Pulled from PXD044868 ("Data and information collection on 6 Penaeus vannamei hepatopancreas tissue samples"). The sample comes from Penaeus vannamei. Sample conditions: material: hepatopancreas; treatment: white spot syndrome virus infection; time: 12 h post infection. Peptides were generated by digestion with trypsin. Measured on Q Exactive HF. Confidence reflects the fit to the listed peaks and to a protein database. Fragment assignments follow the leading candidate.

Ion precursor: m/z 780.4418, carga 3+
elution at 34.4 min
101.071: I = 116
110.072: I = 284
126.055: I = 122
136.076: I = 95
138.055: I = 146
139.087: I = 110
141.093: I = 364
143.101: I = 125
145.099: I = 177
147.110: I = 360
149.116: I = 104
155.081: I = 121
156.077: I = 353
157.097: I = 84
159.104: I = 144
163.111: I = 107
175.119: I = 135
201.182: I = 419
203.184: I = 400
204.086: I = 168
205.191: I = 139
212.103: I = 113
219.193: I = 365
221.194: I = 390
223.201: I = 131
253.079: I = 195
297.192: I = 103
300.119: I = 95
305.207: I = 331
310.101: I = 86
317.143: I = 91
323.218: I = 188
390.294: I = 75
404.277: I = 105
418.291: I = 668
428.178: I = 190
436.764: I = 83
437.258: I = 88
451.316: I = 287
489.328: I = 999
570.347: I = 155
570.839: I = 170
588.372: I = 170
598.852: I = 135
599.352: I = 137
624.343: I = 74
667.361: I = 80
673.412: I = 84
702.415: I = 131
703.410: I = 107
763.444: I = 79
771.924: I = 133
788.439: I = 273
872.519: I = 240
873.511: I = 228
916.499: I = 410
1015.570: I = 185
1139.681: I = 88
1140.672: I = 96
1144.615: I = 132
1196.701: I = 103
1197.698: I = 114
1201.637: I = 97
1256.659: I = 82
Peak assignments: y1 156.077 | y2 588.372 | y3 702.415 | y5 872.519 | y5 2+ 436.764 | y8 1139.681 | y8 2+ 570.347 | y9 1196.701 | y9 2+ 598.852 | b1 418.291 | b2 489.328 | b4 673.412 | b5 788.439 | b6 916.499 | b7 1015.570 | a1 390.294 | GPG internal 212.103 | PSD internal 300.119 | PSDQ internal 428.178 | immonium Q 101.071 | immonium H 110.072 | y9 2+ isotope 599.352 | y9 isotope 1197.698
Shortlist:
- (itraq8)-LAPSDQVQGPGIGINK(itraq8)H (prob. 99%)
Modifications: an iTRAQ 8-plex tag on the N-terminus and an iTRAQ 8-plex tag on K16; Formula: C89[13C]14H171N29[15N]2O30; Monoisotopic mass: 2338.3219 Da; Precursor error: -7.8 ppm; Intensity explained: 43%; Bond coverage: 12 of 16; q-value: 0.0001; Source protein: Aminopeptidase (C7M84_014558, A0A423ST31); Position in protein: 156-172; Protein's organism: Penaeus vannamei; Precursor neutral mass: 2338.304 Da; Order not fixed by the main ion series: P3-S4, P10-I12, G13-I14